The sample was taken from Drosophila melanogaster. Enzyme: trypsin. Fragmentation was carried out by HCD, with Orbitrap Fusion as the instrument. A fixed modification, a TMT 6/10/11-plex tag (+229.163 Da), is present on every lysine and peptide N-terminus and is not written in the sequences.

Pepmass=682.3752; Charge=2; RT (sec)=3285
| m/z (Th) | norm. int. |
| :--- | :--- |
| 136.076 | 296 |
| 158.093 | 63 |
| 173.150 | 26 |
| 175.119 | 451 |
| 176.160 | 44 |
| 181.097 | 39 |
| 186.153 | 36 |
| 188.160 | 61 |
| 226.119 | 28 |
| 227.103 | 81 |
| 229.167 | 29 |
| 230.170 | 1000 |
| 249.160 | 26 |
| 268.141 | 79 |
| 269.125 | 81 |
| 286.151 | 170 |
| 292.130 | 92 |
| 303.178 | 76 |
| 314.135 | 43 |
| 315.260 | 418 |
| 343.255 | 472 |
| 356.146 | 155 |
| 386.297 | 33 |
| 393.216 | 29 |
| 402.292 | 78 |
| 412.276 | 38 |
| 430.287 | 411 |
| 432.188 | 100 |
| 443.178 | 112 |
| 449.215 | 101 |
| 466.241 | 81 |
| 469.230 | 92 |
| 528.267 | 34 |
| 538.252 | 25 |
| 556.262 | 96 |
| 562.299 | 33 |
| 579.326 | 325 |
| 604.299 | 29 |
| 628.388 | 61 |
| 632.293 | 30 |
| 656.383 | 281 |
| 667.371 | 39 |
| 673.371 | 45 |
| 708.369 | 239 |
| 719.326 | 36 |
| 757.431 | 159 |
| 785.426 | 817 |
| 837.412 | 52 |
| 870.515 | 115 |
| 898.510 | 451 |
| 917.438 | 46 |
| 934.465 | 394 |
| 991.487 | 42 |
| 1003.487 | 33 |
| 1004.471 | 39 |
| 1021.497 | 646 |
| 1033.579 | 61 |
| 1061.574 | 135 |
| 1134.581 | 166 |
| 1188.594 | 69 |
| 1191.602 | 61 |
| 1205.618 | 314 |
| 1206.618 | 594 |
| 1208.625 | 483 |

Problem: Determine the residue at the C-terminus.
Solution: That is arginine (R).

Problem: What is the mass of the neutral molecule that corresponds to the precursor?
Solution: From (m/z − 1.00728) × 2 we get 1362.736 Da.

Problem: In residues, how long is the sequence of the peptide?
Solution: Peptide length = 9 residues.

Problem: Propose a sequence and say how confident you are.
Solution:
1. ISPEELYQR, 99%

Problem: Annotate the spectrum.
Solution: 136.076 = immonium Y, 158.093 = y1-NH3, 175.119 = y1, 227.103 = internal PE, 230.170 = intact tag, 286.151 = y2-NH3, 292.130 = internal YQ, 303.178 = y2, 314.135 = internal SPE, 315.260 = a1, 343.255 = b1, 356.146 = internal PEE, 402.292 = a2, 412.276 = b2-H2O, 430.287 = b2, 443.178 = internal SPEE, 449.215 = y3-NH3, 466.241 = y3, 469.230 = internal PEEL, 562.299 = y4-NH3, 579.326 = y4, 628.388 = a4, 632.293 = internal PEELY, 656.383 = b4, 673.371 = parent-H2O++, 708.369 = y5, 757.431 = a5, 785.426 = b5, 837.412 = y6, 870.515 = a6, 898.510 = b6, 917.438 = y7-NH3, 934.465 = y7, 1003.487 = y8-H2O, 1004.471 = y8-NH3, 1021.497 = y8, 1033.579 = a7, 1061.574 = b7